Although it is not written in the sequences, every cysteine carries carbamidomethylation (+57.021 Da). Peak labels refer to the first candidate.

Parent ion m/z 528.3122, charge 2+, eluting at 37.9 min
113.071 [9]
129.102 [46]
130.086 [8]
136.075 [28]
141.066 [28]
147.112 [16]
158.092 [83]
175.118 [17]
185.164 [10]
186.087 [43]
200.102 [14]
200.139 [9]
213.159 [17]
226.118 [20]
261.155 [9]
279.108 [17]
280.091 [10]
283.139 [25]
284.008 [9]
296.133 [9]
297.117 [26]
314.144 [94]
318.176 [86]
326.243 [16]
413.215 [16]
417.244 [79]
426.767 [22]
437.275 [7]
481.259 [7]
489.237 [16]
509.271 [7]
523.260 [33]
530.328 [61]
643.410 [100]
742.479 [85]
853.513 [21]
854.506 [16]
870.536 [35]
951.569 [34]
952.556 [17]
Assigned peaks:
* 147.112 = y1
* 261.155 = y2
* 318.176 = y3
* 417.244 = y4
* 530.328 = y5
* 643.410 = y6
* 742.479 = y7
* 870.536 = y8
* 186.087 = b2
* 314.144 = b3
* 413.215 = b4
* 129.102 = y1-H2O
* 130.086 = y1-NH3
* 853.513 = y8-NH3
* 296.133 = b3-H2O
* 297.117 = b3-NH3
* 509.271 = b5-NH3
* 158.092 = a2
* 185.164 = int(VI-CO)
* 200.102 = int(AQ)
* 213.159 = int(VI)
* 326.243 = int(VIL)
Peptide call: NAQVILVGNK
Estimated probability: 0.50
Alternatives: NAQVLLVGNK (prob. 0.50)
Precursor neutral mass: 1054.610 Da

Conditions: The origin of the sample is Homo sapiens. The spectra were recorded with HCD fragmentation.